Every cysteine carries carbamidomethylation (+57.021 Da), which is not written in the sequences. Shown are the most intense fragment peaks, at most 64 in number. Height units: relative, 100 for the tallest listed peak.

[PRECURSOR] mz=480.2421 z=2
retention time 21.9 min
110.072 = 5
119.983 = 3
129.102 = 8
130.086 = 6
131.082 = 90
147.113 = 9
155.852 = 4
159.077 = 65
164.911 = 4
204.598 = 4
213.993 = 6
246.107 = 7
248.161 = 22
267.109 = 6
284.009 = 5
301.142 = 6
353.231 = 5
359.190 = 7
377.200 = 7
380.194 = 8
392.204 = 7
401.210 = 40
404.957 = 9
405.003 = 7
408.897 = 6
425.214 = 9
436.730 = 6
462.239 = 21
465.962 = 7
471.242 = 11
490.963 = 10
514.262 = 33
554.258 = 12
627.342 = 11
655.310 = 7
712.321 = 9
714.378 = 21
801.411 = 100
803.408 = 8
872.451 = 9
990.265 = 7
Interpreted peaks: 147.113 -> y1, 248.161 -> y2, 377.200 -> y3, 514.262 -> y4, 627.342 -> y5, 714.378 -> y6, 801.411 -> y7, 401.210 -> y7^2, 872.451 -> y8, 436.730 -> y8^2, 159.077 -> b2, 246.107 -> b3, 712.321 -> b7, 129.102 -> y1-18, 130.086 -> y1-17, 359.190 -> y3-18, 392.204 -> y7-18^2, 131.082 -> a2, 471.242 -> parent-18^2, 267.109 -> internal-HE, 380.194 -> internal-LHE, 425.214 -> internal-SSLH, 110.072 -> Imm-H
Possible sequences:
1. SASSLHETK	99%
Elemental formula: C39H66N12O16; Calculated mass: 958.4720 Da; Cleavages seen: 8 of 8; Species: Homo sapiens

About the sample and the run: The sample derives from Homo sapiens. Proteins were proteolysed with trypsin. Fragmentation: HCD.